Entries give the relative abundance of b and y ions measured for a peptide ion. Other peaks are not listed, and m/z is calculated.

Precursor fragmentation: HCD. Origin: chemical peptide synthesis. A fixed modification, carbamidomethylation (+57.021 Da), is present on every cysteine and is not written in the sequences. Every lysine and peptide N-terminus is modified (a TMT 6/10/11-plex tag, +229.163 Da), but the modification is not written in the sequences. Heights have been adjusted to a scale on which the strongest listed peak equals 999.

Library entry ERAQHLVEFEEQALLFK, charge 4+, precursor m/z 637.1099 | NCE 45
322.189; 10 <b(6)+++>
355.212; 20 <b(7)+++>
357.708; 30 <b(4)++>
359.213; 30 <b(1)>
376.276; 480 <y(1)>
398.226; 30 <b(8)+++>
426.238; 450 <b(5)++>
482.780; 629 <b(6)++>
515.314; 20 <b(2)>
523.344; 709 <y(2)>
532.314; 480 <b(7)++>
586.351; 40 <b(3)>
596.835; 999 <b(8)++>
636.428; 320 <y(3)>
670.370; 280 <b(9)++>
714.410; 60 <b(4)>
734.891; 370 <b(10)++>
749.512; 90 <y(4)>
799.412; 180 <b(11)++>
820.549; 30 <y(5)>
851.469; 110 <b(5)>
863.442; 60 <b(12)++>
964.553; 50 <b(6)>
1063.621; 40 <b(7)>
1192.664; 50 <b(8)>

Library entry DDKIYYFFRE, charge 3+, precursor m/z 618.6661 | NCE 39
148.060; 80 <y(1)>
226.119; 10 <y(3)++>
304.162; 100 <y(2)>
345.197; 360 <b(1)>
409.245; 390 <b(3)++>
451.230; 90 <y(3)>
460.224; 689 <b(2)>
465.787; 589 <b(4)++>
547.318; 999 <b(5)++>
598.298; 110 <y(4)>
628.850; 879 <b(6)++>
697.887; 320 <y(8)++>
702.384; 330 <b(7)++>
755.401; 150 <y(9)++>
761.362; 120 <y(5)>
775.918; 140 <b(8)++>
924.425; 140 <y(6)>
930.566; 10 <b(4)>
1037.509; 60 <y(7)>
1093.629; 20 <b(5)>
1256.693; 20 <b(6)>

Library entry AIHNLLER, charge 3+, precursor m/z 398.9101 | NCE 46
175.119; 280 <y(1)>
276.179; 40 <b(3)++>
301.207; 999 <b(1)>
304.162; 80 <y(2)>
333.200; 20 <b(4)++>
414.291; 420 <b(2)>
417.246; 70 <y(3)>
530.330; 30 <y(4)>
551.350; 30 <b(3)>
644.373; 20 <y(5)>

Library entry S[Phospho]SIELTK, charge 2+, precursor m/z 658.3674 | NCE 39
376.276; 999 <y(1)>
397.169; 320 <b(1)>
477.323; 649 <y(2)>
484.201; 50 <b(2)>
590.407; 549 <y(3)>
597.285; 40 <b(3)>
719.450; 390 <y(4)>
726.327; 110 <b(4)>
832.534; 100 <y(5)>
839.411; 30 <b(5)>
919.566; 210 <y(6)>

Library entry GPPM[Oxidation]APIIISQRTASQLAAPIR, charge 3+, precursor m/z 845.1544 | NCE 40
175.119; 999 <y(1)>
287.192; 888 <b(1)>
384.244; 236 <b(2)>
385.256; 333 <y(3)>
456.293; 153 <y(4)>
527.330; 180 <y(5)>
592.349; 55 <y(11)++>
628.333; 139 <b(4)>
640.414; 125 <y(6)>
656.378; 111 <y(12)++>
699.370; 333 <b(5)>
699.894; 83 <y(13)++>
756.436; 139 <y(14)++>
768.473; 111 <y(7)>
812.978; 166 <y(15)++>
855.505; 208 <y(8)>
869.520; 69 <y(16)++>
883.495; 42 <b(15)++>
909.507; 222 <b(7)>
918.047; 555 <y(17)++>
926.542; 291 <y(9)>
947.525; 97 <b(16)++>
953.565; 319 <y(18)++>
1022.591; 83 <b(8)>
1027.589; 416 <y(10)>
1039.585; 69 <b(18)++>
1075.609; 69 <y(20)++>
1607.914; 69 <b(13)>